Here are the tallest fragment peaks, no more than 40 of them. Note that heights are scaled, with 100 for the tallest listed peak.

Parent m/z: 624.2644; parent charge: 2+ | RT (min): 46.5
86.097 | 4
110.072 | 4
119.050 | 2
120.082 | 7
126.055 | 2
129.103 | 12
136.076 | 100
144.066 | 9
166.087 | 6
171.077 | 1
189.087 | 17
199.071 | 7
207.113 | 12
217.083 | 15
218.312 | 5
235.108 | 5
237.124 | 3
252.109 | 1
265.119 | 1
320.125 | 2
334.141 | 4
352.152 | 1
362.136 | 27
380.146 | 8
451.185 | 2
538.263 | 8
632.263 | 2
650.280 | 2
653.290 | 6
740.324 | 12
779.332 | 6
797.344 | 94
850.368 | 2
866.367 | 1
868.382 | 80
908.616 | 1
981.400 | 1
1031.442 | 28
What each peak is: 166.087 is y1, 538.263 is y4, 653.290 is y5, 740.324 is y6, 797.344 is y7, 868.382 is y8, 1031.442 is y9, 217.083 is b2, 380.146 is b3, 451.185 is b4, 866.367 is b8, 981.400 is b9, 779.332 is y7-H2O, 850.368 is y8-H2O, 199.071 is b2-H2O, 362.136 is b3-H2O, 189.087 is a2, 352.152 is a3, 207.113 is int. YA-CO, 235.108 is int. YA, 237.124 is int. TY-CO, 265.119 is int. TY, 120.082 is immonium F, 136.076 is immonium Y
Putative IDs:
- DTYAGSDRDTF | 99%
Molecular formula: C52H74N14O22; Monoisotopic mass: 1246.5102 Da; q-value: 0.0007

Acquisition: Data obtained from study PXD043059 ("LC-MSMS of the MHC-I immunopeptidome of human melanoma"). Sample: Homo sapiens. Sample conditions: extract: MHC class I immunoprecipitated peptides. Which protease was used? None; the peptides were measured undigested. Recorded on orbitrap.